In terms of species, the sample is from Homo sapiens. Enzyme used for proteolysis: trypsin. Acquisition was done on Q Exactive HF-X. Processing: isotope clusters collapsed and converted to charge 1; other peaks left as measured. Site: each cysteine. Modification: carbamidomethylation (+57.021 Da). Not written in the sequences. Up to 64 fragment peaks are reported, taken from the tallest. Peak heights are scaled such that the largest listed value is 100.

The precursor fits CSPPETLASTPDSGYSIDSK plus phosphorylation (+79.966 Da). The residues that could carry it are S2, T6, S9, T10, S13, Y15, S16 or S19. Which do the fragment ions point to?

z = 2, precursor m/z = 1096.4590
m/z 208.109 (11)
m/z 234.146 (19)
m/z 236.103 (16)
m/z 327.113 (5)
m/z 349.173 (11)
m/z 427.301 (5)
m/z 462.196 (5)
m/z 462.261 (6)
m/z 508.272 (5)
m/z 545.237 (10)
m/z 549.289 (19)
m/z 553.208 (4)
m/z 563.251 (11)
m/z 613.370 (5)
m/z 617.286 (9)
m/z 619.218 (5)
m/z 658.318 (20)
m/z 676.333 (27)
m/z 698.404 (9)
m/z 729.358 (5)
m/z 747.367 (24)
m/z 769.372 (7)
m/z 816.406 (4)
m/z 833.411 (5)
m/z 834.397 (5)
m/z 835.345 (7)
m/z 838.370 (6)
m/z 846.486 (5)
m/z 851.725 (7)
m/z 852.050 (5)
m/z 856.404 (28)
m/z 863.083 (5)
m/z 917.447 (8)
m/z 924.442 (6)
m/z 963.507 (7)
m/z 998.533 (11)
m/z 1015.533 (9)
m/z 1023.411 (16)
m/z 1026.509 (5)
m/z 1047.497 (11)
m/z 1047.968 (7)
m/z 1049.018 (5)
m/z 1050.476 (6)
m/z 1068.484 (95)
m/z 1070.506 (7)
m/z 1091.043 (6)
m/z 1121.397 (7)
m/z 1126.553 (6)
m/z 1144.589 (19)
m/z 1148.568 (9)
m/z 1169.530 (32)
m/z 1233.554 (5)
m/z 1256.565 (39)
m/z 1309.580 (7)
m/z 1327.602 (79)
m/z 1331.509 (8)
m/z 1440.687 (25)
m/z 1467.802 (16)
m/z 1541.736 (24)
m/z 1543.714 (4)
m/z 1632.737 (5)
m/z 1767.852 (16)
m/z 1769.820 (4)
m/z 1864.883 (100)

Modified at S2: CS(ph)PPETLASTPDSGYSIDSK. The ions y15 at 1541.736 and y18 at 1864.883 fit S2 and not T6. The modification must be on S2, not on S9, to fit y12 at 1256.565, y13 at 1327.602 and y18 at 1864.883. The ion evidence from y12 at 1256.565, y13 at 1327.602 and y18 at 1864.883 matches a modified S2 and not a modification on T10.

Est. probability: 0.99
Fragment annotation:
234.146  y2
327.113  b3-98
349.173  y3
462.261  y4
549.289  y5
553.208  b5-98
769.372  y7
838.370  b8-98
856.404  y8
1050.476  y10-18
1068.484  y10
1169.530  y11
1256.565  y12
1309.580  y13-18
1327.602  y13
1440.687  y14
1541.736  y15
1864.883  y18